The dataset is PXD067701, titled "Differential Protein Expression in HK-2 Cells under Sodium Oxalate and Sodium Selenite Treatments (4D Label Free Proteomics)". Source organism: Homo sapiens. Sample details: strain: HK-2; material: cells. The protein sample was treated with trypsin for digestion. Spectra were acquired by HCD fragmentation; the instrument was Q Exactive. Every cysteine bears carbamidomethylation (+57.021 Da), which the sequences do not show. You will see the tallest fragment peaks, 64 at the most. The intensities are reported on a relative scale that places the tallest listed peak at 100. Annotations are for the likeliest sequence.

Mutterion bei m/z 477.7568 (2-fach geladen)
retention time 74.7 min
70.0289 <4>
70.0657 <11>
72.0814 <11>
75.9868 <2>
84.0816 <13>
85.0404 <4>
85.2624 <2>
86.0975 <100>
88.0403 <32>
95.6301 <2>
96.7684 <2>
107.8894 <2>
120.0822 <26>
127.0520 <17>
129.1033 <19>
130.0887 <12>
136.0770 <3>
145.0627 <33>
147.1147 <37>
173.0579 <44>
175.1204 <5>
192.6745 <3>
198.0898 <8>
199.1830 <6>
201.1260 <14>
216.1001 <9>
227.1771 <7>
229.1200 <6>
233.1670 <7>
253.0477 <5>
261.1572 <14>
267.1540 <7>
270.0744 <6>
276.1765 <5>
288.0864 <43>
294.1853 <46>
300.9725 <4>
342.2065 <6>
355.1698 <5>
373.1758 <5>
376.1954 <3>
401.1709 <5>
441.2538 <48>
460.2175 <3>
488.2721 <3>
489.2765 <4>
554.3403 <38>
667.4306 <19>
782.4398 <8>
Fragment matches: 84.0816 (K-NH3 immonium) | 86.0975 (L/I immonium) | 88.0403 (a1) | 120.0822 (F immonium) | 129.1033 (y1-H2O) | 130.0887 (y1-NH3) | 145.0627 (a2) | 147.1147 (y1) | 173.0579 (b2) | 199.1830 (int. II-CO) | 201.1260 (int. DI-CO) | 227.1771 (int. II) | 229.1200 (int. DI) | 270.0744 (b3-H2O) | 276.1765 (y2-H2O) | 288.0864 (b3) | 294.1853 (y2) | 342.2065 (int. DII) | 373.1758 (a4) | 401.1709 (b4) | 441.2538 (y3) | 489.2765 (int. DIIF) | 554.3403 (y4) | 667.4306 (y5)
Rank 1: DGDIIFFK
Match confidence: high
Alternatives: none in contention
Modifications: none | Calculated monoisotopic mass: 953.4858 Da | Mass error: +13.8 ppm | Matched intensity: 80% | Bond coverage: 6 of 7 | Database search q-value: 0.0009 | Organism: Homo sapiens | Observed mass: 953.499 Da | Peptide ends: one end was not made by the enzyme